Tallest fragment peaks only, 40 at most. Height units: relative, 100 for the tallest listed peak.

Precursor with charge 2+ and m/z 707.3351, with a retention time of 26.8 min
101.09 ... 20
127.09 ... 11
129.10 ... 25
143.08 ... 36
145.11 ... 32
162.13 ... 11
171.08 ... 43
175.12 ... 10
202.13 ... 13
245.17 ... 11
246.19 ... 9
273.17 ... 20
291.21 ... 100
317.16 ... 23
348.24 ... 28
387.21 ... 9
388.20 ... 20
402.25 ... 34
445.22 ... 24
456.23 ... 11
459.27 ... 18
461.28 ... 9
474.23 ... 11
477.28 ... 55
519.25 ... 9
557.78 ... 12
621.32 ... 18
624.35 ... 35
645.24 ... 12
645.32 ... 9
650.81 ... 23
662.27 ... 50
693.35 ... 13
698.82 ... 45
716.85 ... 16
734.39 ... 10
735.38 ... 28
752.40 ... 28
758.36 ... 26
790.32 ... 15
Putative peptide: [iTRAQ4plex]-QNC[Carbamidomethyl]DQFE[Carbamidomethyl]K[iTRAQ4plex]
Conf.: 0.90
Modifications: an iTRAQ 4-plex tag on the N-terminus, carbamidomethylation on C3, carbamidomethylation on E7 and an iTRAQ 4-plex tag on K8; Mass error: -2.9 ppm; Explained intensity: 51%; Protein: Albumin (ALB, P02769); Protein's organism: Bos taurus; Residues whose order the peaks leave open: C3-D4
Annotation: y1+ +K[iTRAQ4plex] at 291.21, y2+ +E[Carbamidomethyl] at 477.28, y3+ +F at 624.35, y4+ +Q at 752.40, b1+ +[iTRAQ4plex]-Q at 273.17, b2+ +N at 387.21, b4+ +C[Carbamidomethyl]D at 662.27, b5+ +Q at 790.32, y2-H2O+ at 459.27, y4-H2O+ at 734.39, y4-NH3+ at 735.38, b4-NH3+ at 645.24, a1+ at 245.17, a3+ at 519.25, prec-NH3++ at 698.82, whole tag at 145.11

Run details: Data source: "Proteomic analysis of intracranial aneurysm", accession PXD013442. Source organism: Homo sapiens. Proteins were proteolysed with trypsin. Mass spectrometer: LTQ Orbitrap. Fragmentation method: HCD.